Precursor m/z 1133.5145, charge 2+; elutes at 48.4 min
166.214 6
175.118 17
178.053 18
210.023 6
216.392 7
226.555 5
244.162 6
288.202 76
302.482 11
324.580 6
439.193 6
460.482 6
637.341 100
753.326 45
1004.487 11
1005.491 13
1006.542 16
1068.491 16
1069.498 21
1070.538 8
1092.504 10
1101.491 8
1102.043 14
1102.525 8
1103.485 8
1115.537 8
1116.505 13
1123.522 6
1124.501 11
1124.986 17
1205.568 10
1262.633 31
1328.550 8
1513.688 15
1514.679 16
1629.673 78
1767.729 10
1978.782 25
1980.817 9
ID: SQHERDPWYEWDHPDLR
Confidence: strong
Chemical formula: C101H136N30O31; Calculated mass: 2264.9988 Da; Error: +6.9 ppm; Intensity explained: 58%; Bond coverage: 5 of 16
Identified fragments:
  175.118 y(1)
  288.202 y(2)
  637.341 y(5)
  1513.688 y(11)
  753.326 b(6)
  1328.550 b(10)
  1629.673 b(12)
  1978.782 b(15)
  1124.501 prec-H2O++
  1124.986 prec-NH3++
  1514.679 y(11) isotope

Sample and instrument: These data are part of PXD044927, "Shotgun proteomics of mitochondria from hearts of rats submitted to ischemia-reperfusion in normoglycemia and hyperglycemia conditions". Organism(s): Rattus norvegicus. Recorded for this sample: material: cardiac mitochondria; treatment: ex vivo ischemia-reperfusion; medium: hyperglycemic Krebs-Henseleit buffer. Enzyme used for proteolysis: trypsin. Instrument used: Q Exactive HF.